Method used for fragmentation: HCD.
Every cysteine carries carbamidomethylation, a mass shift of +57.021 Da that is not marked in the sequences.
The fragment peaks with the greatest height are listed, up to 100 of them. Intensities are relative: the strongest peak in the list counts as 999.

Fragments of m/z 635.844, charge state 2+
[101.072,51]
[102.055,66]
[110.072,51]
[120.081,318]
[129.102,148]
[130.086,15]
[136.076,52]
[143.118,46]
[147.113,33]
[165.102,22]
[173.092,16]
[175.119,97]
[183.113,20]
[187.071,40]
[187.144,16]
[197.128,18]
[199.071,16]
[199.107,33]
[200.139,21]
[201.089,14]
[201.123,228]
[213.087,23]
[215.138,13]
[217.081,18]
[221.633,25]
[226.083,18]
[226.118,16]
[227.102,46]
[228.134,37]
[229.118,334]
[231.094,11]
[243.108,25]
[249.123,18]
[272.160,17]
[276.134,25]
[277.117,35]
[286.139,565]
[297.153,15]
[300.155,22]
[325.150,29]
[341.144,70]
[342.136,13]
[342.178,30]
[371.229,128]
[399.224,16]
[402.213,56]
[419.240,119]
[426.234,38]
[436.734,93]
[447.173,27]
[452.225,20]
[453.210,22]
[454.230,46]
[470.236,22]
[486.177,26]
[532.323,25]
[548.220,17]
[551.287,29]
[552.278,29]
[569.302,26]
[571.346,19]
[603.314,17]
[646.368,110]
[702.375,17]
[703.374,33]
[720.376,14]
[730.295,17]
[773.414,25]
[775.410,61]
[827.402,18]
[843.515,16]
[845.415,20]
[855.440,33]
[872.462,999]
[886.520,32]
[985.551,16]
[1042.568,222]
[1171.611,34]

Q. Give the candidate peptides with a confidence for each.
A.
1. VEGLPENIPFR (very strong, 99%)

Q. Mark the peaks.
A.
102.055 imm. E
120.081 imm. F
175.119 y1
187.071 int. EG
199.107 int. PE-CO
200.139 int. NI-CO
201.123 a2
227.102 int. PE
228.134 int. NI
229.118 b2
286.139 b3
300.155 int. EGL
341.144 int. PEN
371.229 a4
399.224 b4
402.213 y3-NH3
419.240 y3
436.734 y7++
454.230 int. LPEN
532.323 y4
646.368 y5
775.410 y6
855.440 y7-NH3
872.462 y7
985.551 y8
1042.568 y9
1171.611 y10

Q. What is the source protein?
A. General transcription factor II-I (GTF2I, P78347), residues 504 to 514.

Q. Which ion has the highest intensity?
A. Peak m/z 872.462 -> y7: the last 7 residues (PENIPFR), charge 1+.